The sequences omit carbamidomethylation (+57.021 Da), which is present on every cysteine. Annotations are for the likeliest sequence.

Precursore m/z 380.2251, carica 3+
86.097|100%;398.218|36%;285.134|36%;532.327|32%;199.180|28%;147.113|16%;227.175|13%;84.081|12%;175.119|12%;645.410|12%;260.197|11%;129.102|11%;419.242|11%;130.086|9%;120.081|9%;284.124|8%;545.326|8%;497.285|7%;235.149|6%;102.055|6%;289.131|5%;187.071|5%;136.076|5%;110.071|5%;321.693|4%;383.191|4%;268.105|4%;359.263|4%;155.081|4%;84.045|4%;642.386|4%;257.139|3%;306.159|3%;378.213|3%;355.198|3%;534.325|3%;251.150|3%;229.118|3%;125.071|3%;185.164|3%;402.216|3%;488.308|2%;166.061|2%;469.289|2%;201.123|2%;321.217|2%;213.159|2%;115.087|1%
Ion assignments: y1 at 147.113, y2 at 260.197, y3 at 359.263, y4 at 488.308, y5 at 545.326, y6 at 642.386, y6 2+ at 321.693, b2 at 285.134, b3 at 398.218, b4 at 497.285, y1-H2O at 129.102, y1-NH3 at 130.086, a2 at 257.139, a4 at 469.289, internal PG at 155.081, internal LV-CO at 185.164, internal GE at 187.071, internal EV-CO at 201.123, internal LV at 213.159, internal EV at 229.118, internal HL at 251.150, internal PGE at 284.124, internal VPGE at 383.191, immonium E-H2O at 84.045, immonium K-NH3 at 84.081, immonium L/I at 86.097, immonium E at 102.055, immonium H at 110.071, immonium F at 120.081
Proposed peptide: FHLVPGEVLK
Est. probability: 99%
Mass error: -1.0 ppm; Neutral mass: 1137.653 Da; Stretches of unproven order: F1-H2

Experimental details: Sample organism: Glycine max. Recorded for this sample: material: leaf; setting: growth chamber, vermiculite; time: 28 days after planting. Digestion was done with trypsin. Spectra were acquired on Q Exactive HF.